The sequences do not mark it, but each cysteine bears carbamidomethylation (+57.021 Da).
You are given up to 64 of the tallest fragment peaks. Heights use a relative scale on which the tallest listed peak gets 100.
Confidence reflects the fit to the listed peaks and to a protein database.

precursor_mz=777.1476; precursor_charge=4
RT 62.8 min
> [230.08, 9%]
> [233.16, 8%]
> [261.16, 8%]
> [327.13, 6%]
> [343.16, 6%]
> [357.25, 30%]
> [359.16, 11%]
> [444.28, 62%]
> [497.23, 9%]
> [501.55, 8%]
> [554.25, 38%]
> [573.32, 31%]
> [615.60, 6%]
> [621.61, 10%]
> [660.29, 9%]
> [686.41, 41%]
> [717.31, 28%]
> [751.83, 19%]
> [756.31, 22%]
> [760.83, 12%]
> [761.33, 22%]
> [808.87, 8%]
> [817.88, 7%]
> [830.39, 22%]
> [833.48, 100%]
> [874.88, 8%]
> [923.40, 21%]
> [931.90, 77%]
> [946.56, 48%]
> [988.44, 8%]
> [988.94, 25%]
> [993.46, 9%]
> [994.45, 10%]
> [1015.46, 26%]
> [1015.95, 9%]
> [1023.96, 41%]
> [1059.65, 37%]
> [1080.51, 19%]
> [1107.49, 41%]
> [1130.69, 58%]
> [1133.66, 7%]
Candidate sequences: {"NHQEHAIYNPDNSLNDIAILFLESPLK": 0.99}
Mods: none
Monoisotopic mass: 3104.5567 Da
Precursor error: +1.5 ppm
From protein: Peptidase S1 domain-containing protein (NEZAVI_LOCUS9479, A0A9P0HD76)
Organism: Nezara viridula
Neutral mass: 3104.561 Da
Order not shown by the fragments: N1-A6, P10-D11, N12-S13, L14-D16, P25-K27
Ions assigned:
mz,ion
357.25,y3
444.28,y4
573.32,y5
686.41,y6
833.48,y7
946.56,y8
1059.65,y9
1130.69,y10
717.31,b6
359.16,b6^2
830.39,b7
993.46,b8
497.23,b8^2
1107.49,b9
554.25,b9^2
660.29,b11^2
760.83,b13^2
931.90,b16^2
621.61,b16^3
988.44,b17^2
1023.96,b18^2
1080.51,b19^2
751.83,b13-18^2
923.40,b16-17^2
1015.46,b18-17^2
230.08,internal DN
233.16,internal LF-28
261.16,internal LF
327.13,internal NPD
343.16,internal LND
994.45,b8 M+1

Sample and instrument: The sample analysed here came from Nezara viridula. Experimental condition: material: salivary glands; sex and stage: mature female; extract: soluble protein extract, trypsin digest. The protein sample was treated with trypsin for digestion. Which instrument? Q Exactive Plus.